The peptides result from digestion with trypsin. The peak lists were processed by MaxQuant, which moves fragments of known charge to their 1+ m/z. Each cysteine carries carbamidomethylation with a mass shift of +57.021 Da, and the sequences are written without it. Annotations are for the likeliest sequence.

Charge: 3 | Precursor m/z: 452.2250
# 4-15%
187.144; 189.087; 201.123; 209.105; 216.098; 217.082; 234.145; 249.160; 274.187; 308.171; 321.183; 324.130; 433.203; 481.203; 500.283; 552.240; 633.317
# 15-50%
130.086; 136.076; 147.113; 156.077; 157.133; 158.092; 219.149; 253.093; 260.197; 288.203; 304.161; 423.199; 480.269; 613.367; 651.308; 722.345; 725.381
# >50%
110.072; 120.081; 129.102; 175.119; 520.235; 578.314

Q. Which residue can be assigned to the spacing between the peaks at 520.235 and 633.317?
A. With a residue mass of 113.084, leucine or isoleucine (L/I) matches the gap of 113.082.

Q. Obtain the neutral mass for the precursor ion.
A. A neutral mass of 1353.653 Da follows from (m/z − 1.00728) × 3.

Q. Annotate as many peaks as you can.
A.
m/z 175.119: y1 +R
m/z 304.161: y2 +E
m/z 433.203: y3 +E
m/z 520.235: y4 +S
m/z 633.317: y5 +I
m/z 308.171: b3 +VAH
m/z 423.199: b4 +D
m/z 651.308: b6 +ID
m/z 722.345: b7 +A
m/z 158.092: y1-NH3
m/z 324.130: internal AHD
m/z 481.203: internal HDID
m/z 110.072: imm. H

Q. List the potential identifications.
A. VAHDIDAISEER
Estimated probability: 0.99

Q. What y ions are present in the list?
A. y1, y2, y3, y4 and y5.

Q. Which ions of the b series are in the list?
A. b3, b4, b6 and b7.

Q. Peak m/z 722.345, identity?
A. Peak m/z 722.345 -> b7: the first 7 residues (VAHDIDA), charge 1+.

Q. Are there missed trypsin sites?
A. No site was missed.